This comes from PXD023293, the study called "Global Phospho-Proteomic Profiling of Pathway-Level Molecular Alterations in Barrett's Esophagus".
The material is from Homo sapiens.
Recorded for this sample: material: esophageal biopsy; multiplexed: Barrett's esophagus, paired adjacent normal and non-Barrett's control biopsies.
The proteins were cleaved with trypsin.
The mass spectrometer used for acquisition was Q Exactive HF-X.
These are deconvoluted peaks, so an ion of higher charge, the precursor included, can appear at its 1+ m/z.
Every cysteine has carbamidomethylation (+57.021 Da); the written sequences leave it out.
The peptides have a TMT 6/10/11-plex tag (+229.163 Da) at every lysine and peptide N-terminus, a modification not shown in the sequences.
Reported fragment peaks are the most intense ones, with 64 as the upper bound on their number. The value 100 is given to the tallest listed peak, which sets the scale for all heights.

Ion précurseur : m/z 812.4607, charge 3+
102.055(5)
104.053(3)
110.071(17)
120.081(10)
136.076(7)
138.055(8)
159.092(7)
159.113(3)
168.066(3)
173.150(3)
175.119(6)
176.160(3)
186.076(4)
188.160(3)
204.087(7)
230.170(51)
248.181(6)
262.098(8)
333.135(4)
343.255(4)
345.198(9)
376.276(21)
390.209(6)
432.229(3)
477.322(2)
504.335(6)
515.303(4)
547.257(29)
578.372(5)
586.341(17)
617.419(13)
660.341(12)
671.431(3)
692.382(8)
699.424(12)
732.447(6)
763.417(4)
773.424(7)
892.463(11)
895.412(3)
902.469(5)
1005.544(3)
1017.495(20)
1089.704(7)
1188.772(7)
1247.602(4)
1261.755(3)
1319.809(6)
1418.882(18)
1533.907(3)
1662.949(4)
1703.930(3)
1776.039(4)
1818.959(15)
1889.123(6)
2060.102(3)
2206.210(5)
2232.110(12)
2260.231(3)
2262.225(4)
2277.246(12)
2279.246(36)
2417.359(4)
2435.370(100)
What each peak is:
y1	376.276
y2	504.335
y3	617.419
y4	732.447
y5	1089.704
y6	1188.772
y7	1319.809
y8	1418.882
y9	1533.907
y10	1662.949
y11	1776.039
y12	1889.123
b1	345.198
b2	432.229
b3	547.257
b4	660.341
b5	773.424
b6	902.469
b7	1017.495
b9	1247.602
b11	1703.930
b12	1818.959
b14	2060.102
parent	2435.370
imm(E)	102.055
imm(M)	104.053
whole tag	230.170
Sequence: DSDIIEDVMVKDLQK (confidence 99%)
Mods: only the fixed ones; Calculated monoisotopic mass: 2434.3598 Da; Error: +0.2 ppm; Bonds covered: 14 of 14; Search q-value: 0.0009; Protein match: Endonuclease domain-containing 1 protein (ENDOD1, O94919); Position in protein: 242-256